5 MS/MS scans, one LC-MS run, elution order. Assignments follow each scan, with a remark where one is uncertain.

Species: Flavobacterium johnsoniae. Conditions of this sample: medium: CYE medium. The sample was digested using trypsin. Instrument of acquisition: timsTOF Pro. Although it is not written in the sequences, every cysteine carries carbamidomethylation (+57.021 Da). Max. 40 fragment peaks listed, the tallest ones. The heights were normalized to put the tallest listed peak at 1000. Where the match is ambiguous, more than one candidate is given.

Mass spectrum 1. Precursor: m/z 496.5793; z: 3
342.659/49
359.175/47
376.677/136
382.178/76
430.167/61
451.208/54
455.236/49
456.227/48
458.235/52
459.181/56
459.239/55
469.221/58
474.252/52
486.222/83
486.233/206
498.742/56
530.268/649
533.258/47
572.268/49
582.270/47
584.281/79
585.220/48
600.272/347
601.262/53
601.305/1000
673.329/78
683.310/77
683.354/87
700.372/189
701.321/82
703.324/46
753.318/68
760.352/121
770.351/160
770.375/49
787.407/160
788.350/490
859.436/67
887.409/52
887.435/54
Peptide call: RAEENTSVAGQT[-18.0106]SR (confidence 50%); or RAEENTSVAGQTS[-18.0106]R (confidence 35%)
The peaks do not settle the modification site.
Measured neutral mass: 1486.716 Da
Identified fragments under the best match:
* 455.236 = y4-H2O
* 456.227 = y4-NH3
* 458.235 = a4
* 486.233 = b4
* 530.268 = y5
* 572.268 = b11^2
* 582.270 = b5-H2O
* 584.281 = y6-NH3
* 600.272 = b5
* 601.305 = y6
* 673.329 = a6
* 683.310 = b6-H2O
* 683.354 = y7-NH3
* 700.372 = y7
* 701.321 = b6
* 770.351 = b7-H2O
* 770.375 = y8-NH3
* 787.407 = y8
* 788.350 = b7
* 887.435 = b8

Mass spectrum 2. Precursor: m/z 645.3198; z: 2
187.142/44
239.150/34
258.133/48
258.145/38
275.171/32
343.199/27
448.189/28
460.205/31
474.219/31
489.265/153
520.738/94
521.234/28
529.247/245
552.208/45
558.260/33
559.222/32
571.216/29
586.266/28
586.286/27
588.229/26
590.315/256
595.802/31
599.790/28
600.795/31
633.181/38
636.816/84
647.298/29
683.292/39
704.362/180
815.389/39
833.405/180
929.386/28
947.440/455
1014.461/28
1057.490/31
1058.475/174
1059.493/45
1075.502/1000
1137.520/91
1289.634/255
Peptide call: TIQNENTDVQK (confidence 99%)
Cleavages seen: 7 of 10
Protein's organism: Flavobacterium johnsoniae
Measured neutral mass: 1288.625 Da
Identified fragments:
* 187.142 = a2
* 258.145 = y2-NH3
* 275.171 = y2
* 343.199 = b3
* 474.219 = y8^2
* 489.265 = y4
* 529.247 = y9-H2O^2
* 586.286 = b5
* 590.315 = y5
* 636.816 = p-NH3^2
* 683.292 = b6-NH3
* 704.362 = y6
* 815.389 = y7-H2O
* 833.405 = y7
* 947.440 = y8
* 1057.490 = y9-H2O
* 1058.475 = y9-NH3
* 1075.502 = y9
* 1289.634 = p

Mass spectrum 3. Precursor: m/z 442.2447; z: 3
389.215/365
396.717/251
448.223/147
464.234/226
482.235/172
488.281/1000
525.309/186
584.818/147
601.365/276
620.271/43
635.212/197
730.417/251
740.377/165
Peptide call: KTHDIEIVVDR (confidence 99%)
Cleavages seen: 5 of 10
Measured neutral mass: 1323.712 Da
Identified fragments:
* 389.215 = y3
* 482.235 = b4
* 488.281 = y4
* 601.365 = y5
* 730.417 = y6

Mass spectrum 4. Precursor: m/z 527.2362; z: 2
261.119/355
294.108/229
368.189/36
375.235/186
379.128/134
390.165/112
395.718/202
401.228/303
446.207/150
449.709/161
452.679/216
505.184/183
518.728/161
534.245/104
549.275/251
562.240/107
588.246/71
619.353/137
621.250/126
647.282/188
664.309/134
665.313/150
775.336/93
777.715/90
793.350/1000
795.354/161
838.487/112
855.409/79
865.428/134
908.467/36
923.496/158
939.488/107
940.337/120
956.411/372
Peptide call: PYEDCTIR (confidence 98%)
Cleavages seen: 4 of 7
Measured neutral mass: 1052.458 Da
Identified fragments:
* 261.119 = b2
* 390.165 = b3
* 505.184 = b4
* 518.728 = p-NH3^2
* 549.275 = y4
* 647.282 = y5-NH3
* 664.309 = y5
* 775.336 = y6-H2O
* 793.350 = y6
* 956.411 = y7

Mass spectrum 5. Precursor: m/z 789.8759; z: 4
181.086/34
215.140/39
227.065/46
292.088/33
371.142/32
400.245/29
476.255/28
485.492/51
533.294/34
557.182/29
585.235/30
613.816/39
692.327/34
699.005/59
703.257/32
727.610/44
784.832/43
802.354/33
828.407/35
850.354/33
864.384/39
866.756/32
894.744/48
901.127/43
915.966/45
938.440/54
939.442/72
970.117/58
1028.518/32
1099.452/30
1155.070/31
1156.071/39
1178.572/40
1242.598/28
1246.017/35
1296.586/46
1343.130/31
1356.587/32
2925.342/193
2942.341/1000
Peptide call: TIEDTNQNGQFDKN[+0.9840]DVLHYNYIDLASK (confidence 20%); or TIEDTNQN[+0.9840]GQFDKNDVLHYNYIDLASK (confidence 15%); or TIEDTNQNGQFDKNDVLHYN[+0.9840]YIDLASK (confidence 15%)
The peaks do not settle the modification site.
Measured neutral mass: 3155.474 Da
Identified fragments under the best match:
* 215.140 = b2
* 533.294 = y5
* 802.354 = b7
* 828.407 = y21^3
* 938.440 = y24^3
* 1028.518 = y17^2
* 2925.342 = y25-NH3
* 2942.341 = y25